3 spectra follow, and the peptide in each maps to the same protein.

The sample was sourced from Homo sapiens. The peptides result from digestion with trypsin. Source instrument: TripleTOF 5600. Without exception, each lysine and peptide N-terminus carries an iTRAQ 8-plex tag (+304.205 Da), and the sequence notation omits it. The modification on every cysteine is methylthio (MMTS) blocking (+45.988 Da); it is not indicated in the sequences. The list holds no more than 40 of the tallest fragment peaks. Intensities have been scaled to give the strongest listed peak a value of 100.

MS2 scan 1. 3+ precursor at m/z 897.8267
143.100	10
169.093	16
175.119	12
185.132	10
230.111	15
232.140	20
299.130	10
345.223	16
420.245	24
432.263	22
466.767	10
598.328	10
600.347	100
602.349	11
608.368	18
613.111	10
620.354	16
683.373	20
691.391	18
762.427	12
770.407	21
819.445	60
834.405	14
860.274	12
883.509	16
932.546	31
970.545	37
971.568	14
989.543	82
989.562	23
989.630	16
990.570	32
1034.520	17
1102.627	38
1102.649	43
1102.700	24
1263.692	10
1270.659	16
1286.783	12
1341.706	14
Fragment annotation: 175.12 (y1 +R) | 232.14 (y2 +G) | 345.22 (y3 +L) | 432.26 (y4 +S) | 600.35 (y6 +PA) | 834.41 (y8 +SM(+15.99)) | 1034.52 (y10 +SL) | 420.25 (b1 +D) | 620.35 (b3 +LS) | 691.39 (b4 +A) | 762.43 (b5 +A) | 819.45 (b6 +G) | 932.55 (b7 +I) | 989.56 (b8 +G) | 1102.65 (b9 +L) | 1286.78 (b11 +LA) | 1341.71 (y14-CH4SO) | 602.35 (b3-H2O) | 230.11 (int. TQ)
Best hit: DLSAAGIGLLAAATQSLSM(+15.99)PASLGR (prob. 99%)

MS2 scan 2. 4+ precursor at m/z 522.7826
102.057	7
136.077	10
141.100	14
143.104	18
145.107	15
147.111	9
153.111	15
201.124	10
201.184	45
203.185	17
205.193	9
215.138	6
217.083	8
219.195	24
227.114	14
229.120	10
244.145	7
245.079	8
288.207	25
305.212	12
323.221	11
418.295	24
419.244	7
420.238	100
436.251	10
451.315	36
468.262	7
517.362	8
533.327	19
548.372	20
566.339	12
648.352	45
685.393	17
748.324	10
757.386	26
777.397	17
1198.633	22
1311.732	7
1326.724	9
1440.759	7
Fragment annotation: 451.32 (y1 +K) | 566.34 (y2 +D) | 1198.63 (y7) | 1311.73 (y8 +L) | 1440.76 (y9 +E) | 420.24 (b1 +D) | 533.33 (b2 +L) | 648.35 (b3 +D) | 777.40 (b4 +E) | 136.08 (imm Y) | 305.21 (intact tag)
Best hit: DLDELSRYPEDK (prob. 99%)

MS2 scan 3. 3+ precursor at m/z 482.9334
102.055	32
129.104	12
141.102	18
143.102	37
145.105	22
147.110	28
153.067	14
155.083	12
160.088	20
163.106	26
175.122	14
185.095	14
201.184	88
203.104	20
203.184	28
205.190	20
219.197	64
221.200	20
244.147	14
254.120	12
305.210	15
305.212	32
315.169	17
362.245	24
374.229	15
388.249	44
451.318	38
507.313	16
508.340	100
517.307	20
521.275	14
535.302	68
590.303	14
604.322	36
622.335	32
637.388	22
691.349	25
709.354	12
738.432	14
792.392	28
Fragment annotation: 451.32 (y1 +K) | 508.34 (y2 +G) | 637.39 (y3 +E) | 738.43 (y4 +T) | 521.28 (y7 2+ +ESS) | 535.30 (b2 +TE) | 622.34 (b3 +S) | 604.32 (b3-H2O) | 691.35 (b4-H2O) | 507.31 (a2) | 102.06 (imm E) | 305.21 (intact tag)
Best hit: TESSTEGK (prob. 99%)

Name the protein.
Matrin-3 (MATR3, P43243).

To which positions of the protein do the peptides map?
DLSAAGIGLLAAATQSLSMPASLGR (20-44), DLDELSRYPEDK (121-132), TESSTEGK (618-625).

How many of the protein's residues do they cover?
covered=45; length=847 residues; coverage=5%